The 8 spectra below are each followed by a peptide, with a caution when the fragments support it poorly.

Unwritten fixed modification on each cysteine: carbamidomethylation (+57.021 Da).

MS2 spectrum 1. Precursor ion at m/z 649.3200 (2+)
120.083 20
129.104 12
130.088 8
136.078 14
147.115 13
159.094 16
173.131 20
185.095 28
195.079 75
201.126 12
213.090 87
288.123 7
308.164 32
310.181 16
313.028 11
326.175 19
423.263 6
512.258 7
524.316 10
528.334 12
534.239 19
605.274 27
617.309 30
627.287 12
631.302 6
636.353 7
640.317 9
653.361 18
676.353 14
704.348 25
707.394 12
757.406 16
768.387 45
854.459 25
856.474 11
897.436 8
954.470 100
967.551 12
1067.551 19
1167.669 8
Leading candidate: (ac)-TSIWDETLYK (prob. 0.99)
PTMs: acetylation on the N-terminus
Mass error: +1.3 ppm
Marked peaks:
129.104,y_1-H2O
130.088,y_1-NH3
136.078,Imm-Y
147.115,y_1
159.094,Imm-W
173.131,internal-SI-CO
201.126,internal-SI
213.090,b_2-H2O
310.181,y_2
326.175,b_3-H2O
423.263,y_3
512.258,b_4-H2O
524.316,y_4
627.287,b_5-H2O
640.317,precursor-H2O²⁺
653.361,y_5
768.387,y_6
954.470,y_7
1067.551,y_8

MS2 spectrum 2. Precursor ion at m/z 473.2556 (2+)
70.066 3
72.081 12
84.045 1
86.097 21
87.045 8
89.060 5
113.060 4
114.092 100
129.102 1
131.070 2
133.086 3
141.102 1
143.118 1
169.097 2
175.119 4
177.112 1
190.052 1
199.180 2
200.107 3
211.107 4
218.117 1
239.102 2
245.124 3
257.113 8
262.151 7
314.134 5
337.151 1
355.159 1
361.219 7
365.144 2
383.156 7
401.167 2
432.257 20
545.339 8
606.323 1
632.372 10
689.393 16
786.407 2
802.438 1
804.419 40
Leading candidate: (carb)-VNGSLAVSR (prob. 0.90)
PTMs: carbamylation on the N-terminus
Mass error: -7.7 ppm
Marked peaks:
72.081,Imm-V
86.097,Imm-L/I
175.119,y_1
245.124,y_2-NH3
262.151,y_2
361.219,y_3
432.257,y_4
545.339,y_5
632.372,y_6
689.393,y_7
786.407,y_8-NH3

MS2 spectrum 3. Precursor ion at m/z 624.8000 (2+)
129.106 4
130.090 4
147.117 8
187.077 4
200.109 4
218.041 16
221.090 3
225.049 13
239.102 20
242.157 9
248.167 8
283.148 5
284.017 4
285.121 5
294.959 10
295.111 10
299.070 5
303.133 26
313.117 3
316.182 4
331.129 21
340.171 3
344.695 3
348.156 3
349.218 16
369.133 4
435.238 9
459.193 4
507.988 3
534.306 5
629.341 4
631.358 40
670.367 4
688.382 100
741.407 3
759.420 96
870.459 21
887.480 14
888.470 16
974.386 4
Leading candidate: CSLQAGPGQTTK isolated at M+1 (prob. 0.35); alternatively CSLQ(deam)AGPGQTTK (prob. 0.15); alternatively CSLQAGPGQ(deam)TTK (prob. 0.10)
Marked peaks under the best match: none

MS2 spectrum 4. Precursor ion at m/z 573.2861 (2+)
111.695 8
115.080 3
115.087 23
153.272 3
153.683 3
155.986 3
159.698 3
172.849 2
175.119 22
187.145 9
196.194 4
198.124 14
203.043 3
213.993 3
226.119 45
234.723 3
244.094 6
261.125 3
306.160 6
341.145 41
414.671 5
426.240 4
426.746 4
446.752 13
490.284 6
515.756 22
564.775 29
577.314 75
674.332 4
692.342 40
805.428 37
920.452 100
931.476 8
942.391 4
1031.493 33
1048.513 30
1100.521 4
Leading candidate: PQDLDSAIMR (prob. 0.99)
PTMs: none
Mass error: +2.6 ppm
Protein match: Outer mitochondrial transmembrane helix translocase (ATAD1, Q8NBU5)
Marked peaks:
175.119,y_1
198.124,a_2
226.119,b_2
244.094,internal-QD
306.160,y_2
341.145,b_3
490.284,y_4
515.756,y_9-H2O²⁺
564.775,precursor-NH3²⁺
577.314,y_5
674.332,y_6-H2O
692.342,y_6
805.428,y_7
920.452,y_8
1031.493,y_9-NH3
1048.513,y_9

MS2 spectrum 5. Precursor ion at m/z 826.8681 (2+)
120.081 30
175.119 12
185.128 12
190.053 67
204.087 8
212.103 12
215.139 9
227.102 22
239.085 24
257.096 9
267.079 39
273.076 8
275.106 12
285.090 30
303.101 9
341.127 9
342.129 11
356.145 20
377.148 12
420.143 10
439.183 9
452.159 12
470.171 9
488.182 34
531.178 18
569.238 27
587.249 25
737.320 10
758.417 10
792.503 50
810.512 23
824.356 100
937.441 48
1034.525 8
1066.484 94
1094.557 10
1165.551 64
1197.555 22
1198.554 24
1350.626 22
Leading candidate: (ac)-EMGQVEISSCTVDR (prob. 0.99)
PTMs: acetylation on the N-terminus
Mass error: +2.1 ppm
Protein match: Tumor necrosis factor receptor superfamily member 1A (TNFRSF1A, P19438)
Marked peaks:
175.119,y_1
275.106,a_2
285.090,b_2-H2O
303.101,b_2
470.171,b_4-H2O
488.182,b_4
569.238,b_5-H2O
587.249,b_5
737.320,y_6
824.356,y_7
937.441,y_8
1066.484,y_9
1165.551,y_10
1350.626,y_12

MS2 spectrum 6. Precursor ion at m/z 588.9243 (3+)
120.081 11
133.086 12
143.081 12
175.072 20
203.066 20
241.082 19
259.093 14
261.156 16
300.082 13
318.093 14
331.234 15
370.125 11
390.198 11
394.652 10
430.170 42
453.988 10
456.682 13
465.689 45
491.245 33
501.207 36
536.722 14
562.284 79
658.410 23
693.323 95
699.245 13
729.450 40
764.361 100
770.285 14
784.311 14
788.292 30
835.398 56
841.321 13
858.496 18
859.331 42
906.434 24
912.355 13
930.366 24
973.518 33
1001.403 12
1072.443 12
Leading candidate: EEEEEAAAAAAMATEGGK (prob. 0.99)
PTMs: none
Mass error: -0.5 ppm
Protein match: Transcription factor Sp4 (SP4, Q02446)
Marked peaks:
143.081,internal-AA
241.082,b_2-H2O
259.093,b_2
261.156,y_3
370.125,b_3-H2O
390.198,y_4
491.245,y_5
562.284,y_6
693.323,y_7
699.245,b_6-H2O
764.361,y_8
770.285,b_7-H2O
788.292,b_7
835.398,y_9
841.321,b_8-H2O
859.331,b_8
906.434,y_10
912.355,b_9-H2O
930.366,b_9
1001.403,b_10
1072.443,b_11

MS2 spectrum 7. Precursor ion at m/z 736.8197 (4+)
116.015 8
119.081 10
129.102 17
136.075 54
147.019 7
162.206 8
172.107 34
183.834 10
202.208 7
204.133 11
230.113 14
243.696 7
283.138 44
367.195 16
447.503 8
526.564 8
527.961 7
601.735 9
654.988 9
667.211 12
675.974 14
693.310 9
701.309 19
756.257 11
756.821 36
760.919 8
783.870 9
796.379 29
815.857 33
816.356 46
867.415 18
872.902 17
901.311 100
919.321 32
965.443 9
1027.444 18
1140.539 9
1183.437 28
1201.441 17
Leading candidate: EECEHAYPGQITQNM(ox)LCAGDEKYGK (prob. 0.90)
PTMs: oxidation on M15
Mass error: +0.8 ppm
Protein match: Kallikrein-6 (KLK6, Q92876)
Marked peaks:
129.102,y_1-H2O
136.075,Imm-Y
204.133,y_2
230.113,internal-TQ
283.138,internal-PGQ
367.195,y_3
667.211,b_5-H2O
675.974,y_18³⁺
701.309,y_12²⁺
756.257,b_6
756.821,y_13-NH3²⁺
796.379,y_7
815.857,y_14²⁺
816.356,y_14²⁺ iso1
867.415,y_8
901.311,b_7-H2O
919.321,b_7
1027.444,y_9
1140.539,y_10
1183.437,b_10-H2O
1201.441,b_10

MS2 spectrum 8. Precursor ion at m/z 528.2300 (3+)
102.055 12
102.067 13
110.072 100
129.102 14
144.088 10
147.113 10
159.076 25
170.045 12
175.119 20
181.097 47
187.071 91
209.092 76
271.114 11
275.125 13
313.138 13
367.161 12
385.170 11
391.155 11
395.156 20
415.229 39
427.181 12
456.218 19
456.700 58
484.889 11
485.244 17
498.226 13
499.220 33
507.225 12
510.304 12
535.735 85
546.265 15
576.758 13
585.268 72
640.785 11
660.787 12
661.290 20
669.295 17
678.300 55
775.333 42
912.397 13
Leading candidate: EPGEVGTHNDNQER isolated at M+1 (prob. 0.90)
PTMs: none
Protein match: SPARC-like protein 1 (SPARCL1, Q14515)
Marked peaks:
102.055,a_1
110.072,Imm-H
159.076,internal-GT
175.119,y_1
187.071,internal-GE
209.092,b_2-H2O
395.156,b_4-H2O
456.700,y_7²⁺
484.889,y_13³⁺
507.225,y_8²⁺
535.735,y_9²⁺
546.265,y_4
576.758,y_10-NH3²⁺
585.268,y_10²⁺
640.785,y_11-H2O²⁺
661.290,y_5
669.295,y_12-H2O²⁺
678.300,y_12²⁺
775.333,y_6
912.397,y_7

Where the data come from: The sample derives from Homo sapiens. Digested with trypsin. Ions fragmented via HCD.